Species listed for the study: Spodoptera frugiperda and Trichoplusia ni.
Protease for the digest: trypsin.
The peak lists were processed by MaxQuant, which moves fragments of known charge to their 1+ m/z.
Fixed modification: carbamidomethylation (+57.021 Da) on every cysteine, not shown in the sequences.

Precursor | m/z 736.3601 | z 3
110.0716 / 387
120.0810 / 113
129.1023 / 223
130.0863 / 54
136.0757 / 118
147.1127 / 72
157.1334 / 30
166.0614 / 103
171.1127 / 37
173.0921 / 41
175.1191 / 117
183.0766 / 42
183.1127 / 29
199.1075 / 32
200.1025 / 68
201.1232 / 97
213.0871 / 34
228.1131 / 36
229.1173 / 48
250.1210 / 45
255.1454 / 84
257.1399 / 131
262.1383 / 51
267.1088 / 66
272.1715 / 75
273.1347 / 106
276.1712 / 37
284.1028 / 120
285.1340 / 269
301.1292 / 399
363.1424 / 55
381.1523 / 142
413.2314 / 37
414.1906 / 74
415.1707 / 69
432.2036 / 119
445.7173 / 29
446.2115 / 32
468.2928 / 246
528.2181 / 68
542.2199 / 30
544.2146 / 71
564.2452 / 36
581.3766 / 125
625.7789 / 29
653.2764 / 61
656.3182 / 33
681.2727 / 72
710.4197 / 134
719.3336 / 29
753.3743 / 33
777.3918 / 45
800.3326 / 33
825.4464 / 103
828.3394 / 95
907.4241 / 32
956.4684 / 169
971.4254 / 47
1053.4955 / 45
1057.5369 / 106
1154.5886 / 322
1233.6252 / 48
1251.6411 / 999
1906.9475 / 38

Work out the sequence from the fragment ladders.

A neutral mass of 2206.058 Da follows from the precursor at m/z 736.3601 with charge 3+.

Reading the y ions from the C-terminus, with water plus a proton (19.018) as the start:
y1 175.1191: +156.1013 = R
y2 272.1715: +97.0524 = P
y4 468.2928: +196.1213 = a gap (could be P + V, in either order)
y5 581.3766: +113.0838 = L/I
y6 710.4197: +129.0431 = E
y7 825.4464: +115.0267 = D
y9 1057.5369: +232.0905 = a gap (could be M + T, in either order)
y10 1154.5886: +97.0517 = P
y11 1251.6411: +97.0525 = P
y ion 1906.9475: +655.3064 = unidentified residues
MH+ exceeds the last y ion by 300.12, corresponding to a gap (could be H + Y, or N + W, in either order)

Here is the b series, read from the N-terminus and starting from a proton (1.007):
b2 301.1292: +300.1219 = a gap (could be H + Y, or N + W, in either order)
b3 415.1707: +114.0415 = N
b4 544.2146: +129.0439 = E
b5 681.2727: +137.0581 = H
b6 828.3394: +147.0667 = F
b8 1053.4955: +225.1561 = a gap (could be K + P, in either order)

The complement of y 1251.6411 lies 128.09 from b 828.3394: K

The steps fix <gap 300.1219>NEHFKPP<gap 232.0905>DEL<gap 196.1213>PR, where a mass stands for residues that they leave open. L stands for leucine or isoleucine, which have the same mass.

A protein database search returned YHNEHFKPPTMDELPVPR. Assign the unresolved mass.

YH weighs 300.122, for the gap of 300.1219.
TM weighs 232.088, for the gap of 232.0905.
PV weighs 196.121, for the gap of 196.1213.
Peptide mass: 2206.063 Da (calculated).

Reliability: very strong
Annotated peaks: [(110.0716, "immonium H"), (120.0810, "immonium F"), (136.0757, "immonium Y"), (171.1127, "PT-CO internal"), (175.1191, "y1"), (199.1075, "PT internal"), (255.1454, "y2-NH3"), (257.1399, "HF-CO internal"), (267.1088, "EH internal"), (272.1715, "y2"), (273.1347, "a2"), (276.1712, "FK internal"), (285.1340, "HF internal"), (301.1292, "b2"), (363.1424, "HNE-H2O internal"), (381.1523, "HNE internal"), (413.2314, "y7²⁺"), (415.1707, "b3"), (468.2928, "y4"), (528.2181, "NEHF internal"), (544.2146, "b4"), (581.3766, "y5"), (653.2764, "a5"), (681.2727, "b5"), (710.4197, "y6"), (825.4464, "y7"), (828.3394, "b6"), (1053.4955, "b8"), (1057.5369, "y9"), (1154.5886, "y10"), (1233.6252, "y11-H2O"), (1251.6411, "y11"), (1906.9475, "y16")]